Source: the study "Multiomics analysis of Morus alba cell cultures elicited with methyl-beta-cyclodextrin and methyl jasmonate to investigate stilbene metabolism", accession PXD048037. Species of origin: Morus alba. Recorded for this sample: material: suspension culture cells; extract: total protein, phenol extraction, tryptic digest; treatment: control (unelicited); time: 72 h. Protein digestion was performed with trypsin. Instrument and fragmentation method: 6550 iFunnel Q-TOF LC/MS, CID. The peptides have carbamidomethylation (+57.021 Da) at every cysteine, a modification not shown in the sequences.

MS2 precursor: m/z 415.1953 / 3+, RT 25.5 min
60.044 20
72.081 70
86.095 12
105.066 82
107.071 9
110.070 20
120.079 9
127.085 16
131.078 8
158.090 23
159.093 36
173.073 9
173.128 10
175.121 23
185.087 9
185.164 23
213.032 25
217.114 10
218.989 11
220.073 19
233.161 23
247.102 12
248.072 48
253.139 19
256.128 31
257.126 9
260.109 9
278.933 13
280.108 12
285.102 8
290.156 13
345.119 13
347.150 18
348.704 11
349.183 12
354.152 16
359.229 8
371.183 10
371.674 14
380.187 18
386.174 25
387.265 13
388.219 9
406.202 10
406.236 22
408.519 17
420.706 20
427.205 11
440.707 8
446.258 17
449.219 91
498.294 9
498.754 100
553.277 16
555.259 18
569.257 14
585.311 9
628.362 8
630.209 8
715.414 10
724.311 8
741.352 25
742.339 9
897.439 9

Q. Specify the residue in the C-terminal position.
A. Arginine (R).

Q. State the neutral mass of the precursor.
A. The value is 1242.564 Da, the product of (m/z − 1.00728) and 3.

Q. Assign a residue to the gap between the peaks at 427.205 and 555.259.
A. The distance between the peaks is 128.054, which fits the residue mass of glutamine (Q), 128.059.

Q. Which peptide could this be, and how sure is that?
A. SCVGVWQHDR
Estimated probability: 99%
Other possibilities: n/a

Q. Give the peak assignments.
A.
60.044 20 a1
72.081 70 imm V
86.095 12 ?
105.066 82 ?
107.071 9 ?
110.070 20 imm H
120.079 9 ?
127.085 16 ?
131.078 8 ?
158.090 23 y1-NH3
159.093 36 imm W
173.073 9 ?
173.128 10 ?
175.121 23 y1
185.087 9 ?
185.164 23 ?
213.032 25 ?
217.114 10 ?
218.989 11 ?
220.073 19 a2
233.161 23 ?
247.102 12 ?
248.072 48 b2
253.139 19 ?
256.128 31 ?
257.126 9 ?
260.109 9 ?
278.933 13 ?
280.108 12 ?
285.102 8 ?
290.156 13 ?
345.119 13 ?
347.150 18 ?
348.704 11 ?
349.183 12 ?
354.152 16 ?
359.229 8 ?
371.183 10 ?
371.674 14 ?
380.187 18 ?
386.174 25 ?
387.265 13 ?
388.219 9 ?
406.202 10 ?
406.236 22 ?
408.519 17 ?
420.706 20 y6²⁺
427.205 11 y3
440.707 8 y7-NH3²⁺
446.258 17 ?
449.219 91 y7²⁺
498.294 9 ?
498.754 100 y8²⁺
553.277 16 ?
555.259 18 y4
569.257 14 ?
585.311 9 ?
628.362 8 ?
630.209 8 ?
715.414 10 ?
724.311 8 y5-NH3
741.352 25 y5
742.339 9 ?
897.439 9 y7

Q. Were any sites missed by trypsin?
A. No, none.

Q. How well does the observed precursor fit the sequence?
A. By calculation the m/z is 415.1927, which means an error of +6.2 ppm.

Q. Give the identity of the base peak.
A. m/z 498.754 is y8²⁺: the last 8 residues (VGVWQHDR), charge 2+.